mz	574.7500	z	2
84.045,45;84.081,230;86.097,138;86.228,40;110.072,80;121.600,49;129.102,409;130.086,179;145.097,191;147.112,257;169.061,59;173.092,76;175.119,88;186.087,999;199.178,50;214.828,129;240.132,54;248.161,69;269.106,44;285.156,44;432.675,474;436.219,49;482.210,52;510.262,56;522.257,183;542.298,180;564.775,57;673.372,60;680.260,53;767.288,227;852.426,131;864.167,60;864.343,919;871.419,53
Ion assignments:
  175.119 y1
  680.260 y5
  767.288 y6
  864.343 y7
  432.675 y7++
  482.210 y8++
  186.087 b2
  285.156 b3
  169.061 b2-NH3
ID: ANVPSC[Carbamidomethyl]NC[Carbamidomethyl]AR
Confidence in the match: 0.99
Chemical formula: C43H73N17O16S2 | Monoisotopic mass: 1147.4863 Da | Error: -0.7 ppm | Backbone bonds with an ion: 5 of 9 | Taxon: Nasonia vitripennis | Neutral mass: 1147.485 Da | Order not fixed by the main ion series: A1-N2, C6-A9

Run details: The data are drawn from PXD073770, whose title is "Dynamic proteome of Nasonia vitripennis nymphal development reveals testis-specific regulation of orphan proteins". The sample was taken from Nasonia vitripennis. Protein cleavage by trypsin. Measurements were performed with Q Exactive HF as the instrument.